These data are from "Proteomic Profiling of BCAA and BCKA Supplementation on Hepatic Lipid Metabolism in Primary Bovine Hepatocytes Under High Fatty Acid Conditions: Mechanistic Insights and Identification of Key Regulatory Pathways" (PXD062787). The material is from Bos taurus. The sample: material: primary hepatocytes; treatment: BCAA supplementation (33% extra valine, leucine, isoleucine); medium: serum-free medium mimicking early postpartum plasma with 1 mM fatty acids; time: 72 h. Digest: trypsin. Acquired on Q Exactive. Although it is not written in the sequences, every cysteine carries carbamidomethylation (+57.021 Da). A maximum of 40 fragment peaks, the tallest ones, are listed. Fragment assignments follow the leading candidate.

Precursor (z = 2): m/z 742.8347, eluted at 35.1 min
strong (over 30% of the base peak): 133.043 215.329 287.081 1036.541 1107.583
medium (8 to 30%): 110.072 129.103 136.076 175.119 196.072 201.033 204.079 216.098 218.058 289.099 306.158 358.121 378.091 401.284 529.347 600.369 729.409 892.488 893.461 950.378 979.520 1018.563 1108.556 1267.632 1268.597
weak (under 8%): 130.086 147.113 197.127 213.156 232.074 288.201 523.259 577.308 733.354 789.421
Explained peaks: 175.119 is y1 +R; 288.201 is y2 +L; 401.284 is y3 +L; 529.347 is y4 +Q; 892.488 is y7 +YEA; 979.520 is y8 +S; 1036.541 is y9 +G; 1107.583 is y10 +A; 1267.632 is y11 +C; 218.058 is b2 +GC; 378.091 is b3 +C; 204.079 is internal-CA-CO; 216.098 is internal-AGS; 232.074 is internal-CA; 289.099 is internal-CAG; 133.043 is immonium C(cam); 136.076 is immonium Y
Ranking:
1) GCCAGSYEAQLLR (99%)
Formula: C60H97N19O21S2; Calculated mass: 1483.6548 Da; Bonds covered: 9 of 12; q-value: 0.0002; Protein match: Pyrroline-5-carboxylate reductase 3 (PYCR3, Q58D08); Location: 143-155; Organism: Bos taurus; Stretches of unproven order: G1-C2, Y7-A9